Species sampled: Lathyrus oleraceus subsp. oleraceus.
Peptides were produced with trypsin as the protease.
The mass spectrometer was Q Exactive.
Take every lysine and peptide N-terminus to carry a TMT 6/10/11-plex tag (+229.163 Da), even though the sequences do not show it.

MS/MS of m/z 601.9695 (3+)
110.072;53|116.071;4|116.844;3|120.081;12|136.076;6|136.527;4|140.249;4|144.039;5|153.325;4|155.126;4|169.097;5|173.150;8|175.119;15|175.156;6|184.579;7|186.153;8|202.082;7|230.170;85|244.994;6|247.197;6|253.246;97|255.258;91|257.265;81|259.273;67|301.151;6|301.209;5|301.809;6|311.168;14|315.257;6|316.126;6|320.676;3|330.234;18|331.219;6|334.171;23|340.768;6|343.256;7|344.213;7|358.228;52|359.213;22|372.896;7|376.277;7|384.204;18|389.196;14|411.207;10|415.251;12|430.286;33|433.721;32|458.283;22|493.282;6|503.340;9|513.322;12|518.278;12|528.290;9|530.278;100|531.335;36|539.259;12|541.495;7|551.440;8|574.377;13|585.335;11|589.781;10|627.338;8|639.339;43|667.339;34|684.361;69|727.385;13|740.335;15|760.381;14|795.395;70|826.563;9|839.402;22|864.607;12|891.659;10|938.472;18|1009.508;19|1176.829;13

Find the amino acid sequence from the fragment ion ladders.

The precursor m/z of 601.9695 at charge 3+ translates to a neutral mass of 1802.887 Da.

y series from the C-terminal end, starting value H2O + H+ (19.018):
y1 175.119: +156.101 = R
y? 539.259: +364.140 = an unresolved gap
y? 740.335: +201.076 = a gap (could be N + S, in either order)
y? 839.402: +99.067 = V
y? 938.472: +99.070 = V
y? 1009.508: +71.036 = A
Remaining mass between the last y ion and MH+: 794.39 = an unresolved gap

For the b series, read from the N-terminus and start from a proton (1.007):
b1 344.213: +343.206 = N with the terminal +229.16
b2 415.251: +71.038 = A
b3 530.278: +115.027 = D
b4 667.339: +137.061 = H
b5 795.395: +128.056 = Q

These steps get as far as NADHQAVV(201.076 Da)(364.140 Da)R, leaving the gaps open.

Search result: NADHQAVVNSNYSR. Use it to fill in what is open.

NS accounts for the 201.076 gap (calc. 201.075).
NYS accounts for the 364.140 gap (calc. 364.138).
The whole peptide comes to 1802.886 Da, against 1802.887 measured.

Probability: 99%
Explained peaks:
Imm-H	110.072
Imm-Y	136.076
y1	175.119
tag ion	230.170
int. VNS	301.151
int. NSN	316.126
b4^2+	334.171
b1	344.213
b5-18^2+	389.196
b2	415.251
b6^2+	433.721
b3	530.278
y4	539.259
a4	639.339
b4	667.339
y6	740.335
b5	795.395
y7	839.402
y8	938.472
y9	1009.508